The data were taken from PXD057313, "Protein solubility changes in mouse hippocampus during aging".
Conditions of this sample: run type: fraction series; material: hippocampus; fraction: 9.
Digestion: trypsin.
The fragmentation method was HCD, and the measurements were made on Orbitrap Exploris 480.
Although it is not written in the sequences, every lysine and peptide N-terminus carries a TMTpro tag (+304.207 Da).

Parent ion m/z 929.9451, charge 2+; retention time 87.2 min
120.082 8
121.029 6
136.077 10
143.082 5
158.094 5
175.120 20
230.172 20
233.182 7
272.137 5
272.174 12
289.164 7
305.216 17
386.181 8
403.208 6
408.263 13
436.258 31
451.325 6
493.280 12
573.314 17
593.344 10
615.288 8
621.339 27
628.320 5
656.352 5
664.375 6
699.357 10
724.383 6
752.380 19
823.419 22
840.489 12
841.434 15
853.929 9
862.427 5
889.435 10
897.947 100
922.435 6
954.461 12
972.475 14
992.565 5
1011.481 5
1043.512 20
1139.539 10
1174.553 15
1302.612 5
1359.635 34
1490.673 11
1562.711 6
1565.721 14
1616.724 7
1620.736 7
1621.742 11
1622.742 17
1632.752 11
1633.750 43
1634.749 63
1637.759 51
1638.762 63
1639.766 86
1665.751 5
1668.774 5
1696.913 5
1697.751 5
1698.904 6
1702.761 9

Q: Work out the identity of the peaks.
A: 158.094: y1-NH3+ | 175.120: y1+ | 272.137: y2-NH3+ | 289.164: y2+ | 305.216: intact tag | 386.181: y3-NH3+ | 403.208: y3+ | 408.263: a1+ | 436.258: b1+ | 493.280: b2+ | 573.314: y5+ | 593.344: a3+ | 621.339: b3+ | 656.352: y6-CH4SO+ | 724.383: a4+ | 752.380: b4+ | 823.419: b5+ | 841.434: y9-CH4SO+ | 897.947: precursor-CH4SO++ | 954.461: b6+ | 972.475: y10-CH4SO+ | 1011.481: b7+ | 1043.512: y11-CH4SO+ | 1139.539: b9+ | 1174.553: y12-CH4SO+ | 1302.612: y13-CH4SO+ | 1359.635: y14-CH4SO+

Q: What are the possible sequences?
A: MGQMAMGGAM(ox)GINNR (prob. 98%)

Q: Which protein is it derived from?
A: Non-POU domain-containing octamer-binding protein (Nono, Q99K48), residues 386 to 400.

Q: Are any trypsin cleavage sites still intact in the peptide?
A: The peptide contains none.